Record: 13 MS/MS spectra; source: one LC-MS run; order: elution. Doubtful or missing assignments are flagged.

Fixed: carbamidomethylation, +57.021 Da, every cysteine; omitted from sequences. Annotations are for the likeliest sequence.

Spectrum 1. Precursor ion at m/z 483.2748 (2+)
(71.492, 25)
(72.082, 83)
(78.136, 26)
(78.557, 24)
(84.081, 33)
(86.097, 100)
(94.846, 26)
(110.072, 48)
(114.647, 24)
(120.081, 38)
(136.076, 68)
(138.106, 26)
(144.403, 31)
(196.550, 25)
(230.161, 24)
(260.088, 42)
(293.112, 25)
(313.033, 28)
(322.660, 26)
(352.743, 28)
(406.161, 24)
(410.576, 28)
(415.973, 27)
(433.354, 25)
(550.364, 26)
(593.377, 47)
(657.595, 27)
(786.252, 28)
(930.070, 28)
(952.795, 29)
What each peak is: 72.082 is immonium V, 84.081 is immonium K-NH3, 86.097 is immonium L/I, 110.072 is immonium H, 260.088 is b3, 593.377 is y5
Sequence: SDGIPVHLK
Chance of being right: 0.90

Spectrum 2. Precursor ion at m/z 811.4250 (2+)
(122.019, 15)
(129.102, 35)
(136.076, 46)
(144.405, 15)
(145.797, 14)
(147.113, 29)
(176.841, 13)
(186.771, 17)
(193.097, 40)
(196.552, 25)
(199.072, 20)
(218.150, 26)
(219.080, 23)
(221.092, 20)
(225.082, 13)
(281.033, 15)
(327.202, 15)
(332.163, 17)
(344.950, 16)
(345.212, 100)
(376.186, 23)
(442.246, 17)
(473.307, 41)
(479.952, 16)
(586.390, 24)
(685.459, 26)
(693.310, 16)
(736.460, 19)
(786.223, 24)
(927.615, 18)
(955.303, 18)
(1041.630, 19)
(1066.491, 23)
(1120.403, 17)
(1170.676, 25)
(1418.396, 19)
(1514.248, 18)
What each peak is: 129.102 is y1-H2O, 136.076 is immonium Y, 147.113 is y1, 193.097 is a2, 221.092 is b2, 327.202 is y3-H2O, 345.212 is y3, 473.307 is y4, 586.390 is y5, 685.459 is y6, 1041.630 is y9, 1170.676 is y10
Sequence: GYGSSEDIQVLKPTK
Chance of being right: 0.99

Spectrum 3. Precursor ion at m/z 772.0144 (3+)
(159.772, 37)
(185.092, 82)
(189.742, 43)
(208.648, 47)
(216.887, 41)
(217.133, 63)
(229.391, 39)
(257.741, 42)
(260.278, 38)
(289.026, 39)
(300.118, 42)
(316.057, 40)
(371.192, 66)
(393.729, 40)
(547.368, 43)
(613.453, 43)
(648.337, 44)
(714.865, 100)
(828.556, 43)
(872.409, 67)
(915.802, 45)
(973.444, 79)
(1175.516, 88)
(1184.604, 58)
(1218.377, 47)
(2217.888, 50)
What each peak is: 185.092 is b2, 973.444 is y15²⁺
Sequence: SPPSFNDDTYSFYYPTEKR
Chance of being right: 0.60
Other contenders: PSVSPDAPSDSVSDTPFHCPSK [0.15]; another sequence or form [0.25]

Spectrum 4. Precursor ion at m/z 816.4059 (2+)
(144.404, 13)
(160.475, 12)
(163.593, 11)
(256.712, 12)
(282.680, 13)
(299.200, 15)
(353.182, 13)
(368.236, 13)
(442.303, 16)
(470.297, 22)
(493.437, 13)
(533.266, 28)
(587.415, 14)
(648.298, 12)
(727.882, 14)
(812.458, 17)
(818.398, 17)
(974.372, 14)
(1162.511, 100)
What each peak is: 442.303 is a4, 470.297 is b4, 533.266 is y5, 648.298 is y6, 818.398 is y8, 1162.511 is y11
Sequence: KLDLPSCAVDAASER
Chance of being right: 0.90

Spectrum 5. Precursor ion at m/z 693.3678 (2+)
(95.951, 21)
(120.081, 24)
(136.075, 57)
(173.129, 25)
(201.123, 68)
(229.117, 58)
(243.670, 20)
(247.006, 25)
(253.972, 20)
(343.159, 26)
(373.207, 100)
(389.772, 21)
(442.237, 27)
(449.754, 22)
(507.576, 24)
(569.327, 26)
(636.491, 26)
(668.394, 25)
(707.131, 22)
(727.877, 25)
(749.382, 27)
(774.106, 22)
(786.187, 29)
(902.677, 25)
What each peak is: 120.081 is immonium F, 201.123 is a2, 229.117 is b2, 343.159 is b3, 373.207 is y3, 569.327 is y5, 668.394 is y6
Sequence: VENFDLVPVPEK
Chance of being right: 0.90

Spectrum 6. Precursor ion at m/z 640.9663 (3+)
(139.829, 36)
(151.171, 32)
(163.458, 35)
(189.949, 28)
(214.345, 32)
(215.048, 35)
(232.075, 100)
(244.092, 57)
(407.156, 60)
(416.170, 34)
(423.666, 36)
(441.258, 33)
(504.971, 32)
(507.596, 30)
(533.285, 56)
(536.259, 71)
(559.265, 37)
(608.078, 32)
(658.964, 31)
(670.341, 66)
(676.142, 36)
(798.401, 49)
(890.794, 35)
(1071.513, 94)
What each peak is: 232.075 is b2, 244.092 is internal-NE, 407.156 is internal-NEY, 533.285 is y4, 536.259 is y8²⁺, 670.341 is y5, 798.401 is y6, 1071.513 is y8
Sequence: ACVNEYLSWQHMNLR
Chance of being right: 0.90

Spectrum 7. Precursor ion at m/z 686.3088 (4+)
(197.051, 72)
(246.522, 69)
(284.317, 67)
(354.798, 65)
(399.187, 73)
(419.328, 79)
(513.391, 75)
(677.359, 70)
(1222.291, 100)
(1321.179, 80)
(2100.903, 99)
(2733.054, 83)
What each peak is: 2100.903 is b18
Sequence: INDPSDTKPEDWDM(+15.99)PETIPDPDAK
Chance of being right: 0.60
Other contenders: another sequence or form [0.40]

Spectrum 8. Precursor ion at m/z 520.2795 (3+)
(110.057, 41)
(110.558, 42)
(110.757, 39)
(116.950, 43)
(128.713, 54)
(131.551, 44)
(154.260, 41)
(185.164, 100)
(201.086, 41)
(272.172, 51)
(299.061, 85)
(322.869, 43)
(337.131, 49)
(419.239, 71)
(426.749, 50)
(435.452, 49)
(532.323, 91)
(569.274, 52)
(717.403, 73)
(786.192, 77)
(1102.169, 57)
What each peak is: 185.164 is a2, 272.172 is y2, 419.239 is y3, 532.323 is y4, 717.403 is y6
Sequence: VLEALSNDGQLFPR
Chance of being right: 0.90

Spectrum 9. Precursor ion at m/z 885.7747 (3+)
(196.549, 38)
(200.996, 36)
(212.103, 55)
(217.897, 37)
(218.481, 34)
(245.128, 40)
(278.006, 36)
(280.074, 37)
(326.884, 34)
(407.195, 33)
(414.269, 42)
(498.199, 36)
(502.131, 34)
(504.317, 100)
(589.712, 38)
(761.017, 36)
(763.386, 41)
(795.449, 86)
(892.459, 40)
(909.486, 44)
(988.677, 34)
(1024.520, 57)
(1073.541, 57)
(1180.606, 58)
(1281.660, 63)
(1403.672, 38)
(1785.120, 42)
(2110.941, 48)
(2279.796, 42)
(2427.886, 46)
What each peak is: 504.317 is y4, 795.449 is y7, 892.459 is y8-NH3, 909.486 is y8, 1024.520 is y9, 1180.606 is y11, 1281.660 is y12
Sequence: ATPNGYTLDEAIQTGVDNPGHPFIK
Chance of being right: 0.90

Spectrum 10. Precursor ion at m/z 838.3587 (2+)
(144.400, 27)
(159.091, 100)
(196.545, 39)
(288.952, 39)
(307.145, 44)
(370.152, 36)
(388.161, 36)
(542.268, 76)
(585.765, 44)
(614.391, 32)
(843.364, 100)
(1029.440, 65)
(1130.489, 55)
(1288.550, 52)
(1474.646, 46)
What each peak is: 159.091 is immonium W, 370.152 is b3-H2O, 388.161 is b3, 542.268 is y4, 843.364 is y7, 1029.440 is y8, 1130.489 is y9, 1288.550 is y11, 1474.646 is y12
Sequence: NSWGTTWGEDGYFR
Chance of being right: 0.90

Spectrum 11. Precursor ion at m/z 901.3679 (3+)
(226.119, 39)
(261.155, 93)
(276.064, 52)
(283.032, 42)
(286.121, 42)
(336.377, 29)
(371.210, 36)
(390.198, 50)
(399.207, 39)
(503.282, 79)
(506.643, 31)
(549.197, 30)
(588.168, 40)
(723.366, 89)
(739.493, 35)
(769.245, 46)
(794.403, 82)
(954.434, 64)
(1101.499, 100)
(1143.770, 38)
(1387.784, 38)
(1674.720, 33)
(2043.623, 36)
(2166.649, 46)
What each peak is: 261.155 is y3, 276.064 is b2, 390.198 is y4, 503.282 is y5, 588.168 is b5-H2O, 723.366 is y7, 769.245 is b6, 794.403 is y8, 954.434 is y9, 1101.499 is y10
Sequence: DCENSYPGM(+15.99)ITDAMFCAGYLEGGK
Chance of being right: 0.45
Other contenders: DCENSYPGMITDAM(+15.99)FCAGYLEGGK [0.45]

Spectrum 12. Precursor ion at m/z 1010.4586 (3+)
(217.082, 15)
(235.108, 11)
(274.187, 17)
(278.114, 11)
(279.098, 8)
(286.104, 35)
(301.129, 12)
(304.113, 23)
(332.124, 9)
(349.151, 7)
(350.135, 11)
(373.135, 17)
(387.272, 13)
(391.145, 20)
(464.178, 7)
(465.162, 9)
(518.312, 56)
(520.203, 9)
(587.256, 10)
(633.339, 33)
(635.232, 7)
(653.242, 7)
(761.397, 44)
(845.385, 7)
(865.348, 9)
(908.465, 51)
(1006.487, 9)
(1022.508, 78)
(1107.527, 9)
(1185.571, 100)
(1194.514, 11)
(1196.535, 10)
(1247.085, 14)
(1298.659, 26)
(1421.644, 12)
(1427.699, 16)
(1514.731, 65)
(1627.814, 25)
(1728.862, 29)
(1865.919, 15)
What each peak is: 217.082 is internal-TD, 235.108 is internal-SF, 274.187 is y2, 278.114 is internal-NY, 279.098 is internal-DY, 286.104 is b3-H2O, 301.129 is internal-YH, 304.113 is b3, 332.124 is internal-DSF-H2O, 349.151 is internal-YAN, 350.135 is internal-DSF, 373.135 is b4-H2O, 387.272 is y3, 391.145 is b4, 464.178 is internal-DYAN, 465.162 is internal-DSFD, 518.312 is y4, 520.203 is b5-H2O, 633.339 is y5, 635.232 is b6-H2O, 653.242 is b6, 761.397 is y6, 908.465 is y7, 1006.487 is y16-NH3²⁺, 1022.508 is y8, 1107.527 is y18²⁺, 1185.571 is y9, 1298.659 is y10, 1427.699 is y11, 1514.731 is y12, 1627.814 is y13, 1728.862 is y14, 1865.919 is y15
Sequence: STDSFDYANYHTISEIYNFQDMLVR
Chance of being right: 0.99

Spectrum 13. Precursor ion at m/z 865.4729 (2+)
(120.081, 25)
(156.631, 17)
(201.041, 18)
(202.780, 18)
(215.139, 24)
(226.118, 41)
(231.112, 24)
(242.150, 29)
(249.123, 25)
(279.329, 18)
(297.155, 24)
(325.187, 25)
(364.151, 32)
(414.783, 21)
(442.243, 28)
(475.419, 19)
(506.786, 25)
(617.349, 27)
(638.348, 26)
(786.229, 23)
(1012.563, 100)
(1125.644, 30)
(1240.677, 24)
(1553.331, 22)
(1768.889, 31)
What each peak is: 120.081 is immonium F, 215.139 is internal-LT, 226.118 is internal-PQ, 231.112 is internal-TF-H2O, 242.150 is b3, 249.123 is internal-TF, 297.155 is internal-PQA, 325.187 is b4-H2O, 364.151 is internal-TFD, 506.786 is y9²⁺, 617.349 is y5, 638.348 is internal-PQAVLE, 1012.563 is y9, 1125.644 is y10, 1240.677 is y11
Sequence: AGLTFDLPQAVLELDK
Chance of being right: 0.90

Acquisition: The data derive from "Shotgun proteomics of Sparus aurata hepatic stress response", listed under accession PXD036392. The sample was prepared from Sparus aurata. Sample details: material: liver; trial: hypoxia; time: 48 h. The proteins were cleaved with trypsin. Spectra from Q Exactive.